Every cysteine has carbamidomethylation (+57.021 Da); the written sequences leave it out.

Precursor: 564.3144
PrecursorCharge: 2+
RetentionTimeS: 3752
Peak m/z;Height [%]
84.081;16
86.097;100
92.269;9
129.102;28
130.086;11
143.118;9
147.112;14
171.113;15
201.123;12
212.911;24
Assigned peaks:
| m/z | ion |
|---|---|
| 147.112 | y1 +K |
| 201.123 | b2 +SL |
| 129.102 | y1-H2O |
| 130.086 | y1-NH3 |
| 143.118 | internal GL-CO |
| 171.113 | internal GL |
| 84.081 | K-NH3 immonium |
| 86.097 | L/I immonium |
Match: SLAYHAGLPAK
Estimated probability: 60%
Runners-up: none in contention

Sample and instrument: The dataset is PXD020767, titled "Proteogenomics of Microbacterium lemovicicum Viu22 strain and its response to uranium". Species sampled: Microbacterium sp. LEw-1055. The sample: strain: Viu22. Cleaved with trypsin. Data acquired on Q Exactive HF.